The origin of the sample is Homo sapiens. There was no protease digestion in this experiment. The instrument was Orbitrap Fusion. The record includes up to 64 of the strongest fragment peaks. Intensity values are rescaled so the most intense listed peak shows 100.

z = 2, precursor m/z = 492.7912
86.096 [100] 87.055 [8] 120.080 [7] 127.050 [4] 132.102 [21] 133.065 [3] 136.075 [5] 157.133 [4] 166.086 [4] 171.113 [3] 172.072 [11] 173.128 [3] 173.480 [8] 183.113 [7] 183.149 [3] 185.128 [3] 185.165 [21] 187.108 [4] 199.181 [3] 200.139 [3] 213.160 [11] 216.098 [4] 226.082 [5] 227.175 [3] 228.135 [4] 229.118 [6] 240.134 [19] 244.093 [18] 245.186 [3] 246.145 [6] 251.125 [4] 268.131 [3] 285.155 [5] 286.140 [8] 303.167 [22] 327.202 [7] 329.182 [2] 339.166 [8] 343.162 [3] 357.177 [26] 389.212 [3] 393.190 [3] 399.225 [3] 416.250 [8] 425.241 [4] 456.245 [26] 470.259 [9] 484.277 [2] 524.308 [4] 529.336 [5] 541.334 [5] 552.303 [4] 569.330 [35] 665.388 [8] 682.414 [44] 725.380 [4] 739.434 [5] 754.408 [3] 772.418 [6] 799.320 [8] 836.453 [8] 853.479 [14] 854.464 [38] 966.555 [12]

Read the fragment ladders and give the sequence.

The precursor appears at m/z 492.7912 with charge 2+; its neutral mass is 983.568 Da.

From a start of water plus a proton (19.018), the y ions read from the C-terminal end:
y1 132.102: +113.084 = L/I
y2 246.145: +114.043 = N
y3 303.167: +57.022 = G
y4 416.250: +113.083 = L/I
y5 529.336: +113.086 = L/I
y7 772.418: +243.082 = a gap that may be D + Q, or E + N, or G + W (this step gives no order)
From the final y ion to the whole peptide (MH+): 212.16 = a gap that may be L/I + V (this step gives no order)

b series (read from the N-terminus; start 1.007, a proton):
b2 213.160: +212.153 = a gap that may be L/I + V (this step gives no order)
b3 327.202: +114.042 = N
b4 456.245: +129.043 = E
b5 569.330: +113.085 = L/I
b6 682.414: +113.084 = L/I
b7 739.434: +57.020 = G
b8 853.479: +114.045 = N
The last b ion falls 113.09 short of MH+ minus water, which corresponds to L/I

Result: (212.153 Da)NELLGNL, incomplete where a mass is shown. L stands for leucine or isoleucine, which have the same mass.

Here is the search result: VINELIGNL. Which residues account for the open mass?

The gap of 212.153 is VI, calculated 212.152.
The peptide's calculated mass is 983.565 Da.

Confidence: 99%
Explained peaks: 86.10 = L/I immonium, 682.41 = b_6, 569.33 = b_5, 456.25 = b_4, 357.18 = int(INE), 303.17 = y_3, 132.10 = y_1, 185.17 = a_2, 244.09 = int(NE), 853.48 = b_8, 213.16 = b_2, 172.07 = int(GN), 470.26 = int(INEL), 836.45 = b_8-NH3, 286.14 = y_3-NH3, 416.25 = y_4, 665.39 = b_6-NH3, 87.06 = N immonium, 339.17 = int(INE-H2O), 327.20 = b_3, 246.15 = y_2, 229.12 = y_2-NH3, 772.42 = y_7, 739.43 = b_7, 285.16 = y_3-H2O, 541.33 = a_5, 529.34 = y_5, 226.08 = int(NE-H2O), 216.10 = int(NE-CO), 228.14 = y_2-H2O, 552.30 = b_5-NH3, 754.41 = y_7-H2O, 399.23 = y_4-NH3, 227.18 = int(LI), 171.11 = int(IG), 199.18 = int(LI-CO), 484.28 = prec-NH3++